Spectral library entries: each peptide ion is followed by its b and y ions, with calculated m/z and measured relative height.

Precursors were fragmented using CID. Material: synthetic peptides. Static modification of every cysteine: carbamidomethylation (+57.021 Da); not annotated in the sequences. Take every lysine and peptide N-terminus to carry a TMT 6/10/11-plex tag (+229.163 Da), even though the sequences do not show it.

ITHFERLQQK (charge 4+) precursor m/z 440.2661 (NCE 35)
291.18(0.12) (b3^2), 338.53(0.01) (b6^3)
343.25(0.05) (b1), 364.72(0.02) (b4^2)
376.28(0.06) (y1), 393.23(0.05) (y7^3)
418.91(0.05) (b8^3), 429.24(0.07) (b5^2)
444.30(0.10) (b2), 451.29(0.04) (y5^2)
461.60(0.02) (b9^3), 472.60(0.01) (y9^3)
504.33(0.03) (y2), 507.29(0.06) (b6^2)
515.81(0.34) (y6^2), 563.83(0.02) (b7^2)
581.36(0.13) (b3), 589.35(1.00) (y7^2)
627.86(0.03) (b8^2), 657.88(0.02) (y8^2)

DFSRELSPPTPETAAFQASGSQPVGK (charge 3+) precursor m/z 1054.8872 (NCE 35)
345.20(0.04) (b1), 376.28(0.05) (y1)
432.72(0.02) (b5^2), 433.30(0.17) (y2)
489.27(0.01) (b6^2), 492.27(0.01) (b2)
530.30(0.01) (y9^2), 532.37(0.06) (y3)
579.30(0.01) (b3), 581.31(0.01) (b8^2)
594.33(0.01) (y10^2), 629.42(0.81) (y4)
667.87(0.01) (y11^2), 680.36(0.10) (b10^2)
703.39(0.01) (y12^2), 735.40(0.03) (b4)
738.90(0.01) (y13^2), 757.48(0.06) (y5)
793.41(0.14) (b12^2), 843.93(0.08) (b13^2)
844.51(0.16) (y6), 864.44(0.04) (b5)
879.45(0.14) (b14^2), 901.53(0.28) (y7)
902.48(0.20) (y16^2), 914.97(0.28) (b15^2)
953.00(0.02) (y17^2), 977.53(0.12) (b6)
988.56(0.67) (y8), 1001.53(0.18) (y18^2)
1059.60(0.14) (y9), 1064.56(0.36) (b7)
1088.05(0.24) (b18^2), 1093.57(0.08) (y20^2)
1131.57(0.27) (b19^2), 1160.08(0.08) (b20^2)
1161.61(0.01) (b8), 1187.66(0.16) (y10)
1203.59(0.21) (b21^2), 1258.66(0.30) (b9)
1267.62(1.00) (b22^2), 1292.68(0.02) (y23^2)
1316.15(0.05) (b23^2), 1334.73(0.16) (y11)
1336.20(0.07) (y24^2), 1359.71(0.21) (b10)
1365.68(0.07) (b24^2), 1394.19(0.05) (b25^2)
1405.76(0.11) (y12), 1409.73(0.18) (y25^2)
1476.80(0.04) (y13), 1577.85(0.05) (y14)
1585.81(0.04) (b12), 1686.85(0.01) (b13)
1757.89(0.03) (b14), 1803.94(0.06) (y16)
1828.93(0.04) (b15), 1904.99(0.01) (y17)
1976.00(0.03) (b16)

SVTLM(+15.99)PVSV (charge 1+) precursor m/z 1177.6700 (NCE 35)
401.24(0.02) (y4), 416.27(0.07) (b2)
517.32(0.18) (b3), 548.27(0.01) (y5)
630.40(0.46) (b4), 762.41(0.02) (y7)
777.44(1.00) (b5), 861.48(0.01) (y8)
874.49(0.02) (b6), 973.56(0.41) (b7)
1060.59(0.30) (b8)

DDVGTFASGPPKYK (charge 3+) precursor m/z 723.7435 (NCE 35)
345.20(0.14) (b1), 376.28(0.15) (y1)
448.80(0.02) (y3^2), 460.22(0.61) (b2)
497.33(0.12) (y4^2), 539.34(0.16) (y2)
545.85(1.00) (y5^2), 559.29(0.14) (b3)
574.37(0.57) (y6^2), 616.31(0.11) (b4)
617.88(0.29) (y7^2), 653.40(0.24) (y8^2)
717.36(0.05) (b5), 726.93(0.03) (y9^2)
777.46(0.10) (y10^2), 805.97(0.38) (y11^2)
815.95(0.13) (b12^2), 855.50(0.83) (y12^2)
864.43(0.18) (b6), 896.60(0.06) (y3)
897.48(0.16) (b13^2), 913.02(0.30) (y13^2)
935.47(0.28) (b7), 993.65(0.29) (y4)
1022.50(0.15) (b8), 1079.52(0.30) (b9)
1090.70(0.21) (y5), 1147.72(0.12) (y6)
1176.57(0.01) (b10), 1234.76(0.10) (y7)
1305.79(0.04) (y8), 1452.86(0.02) (y9)
1553.91(0.02) (y10)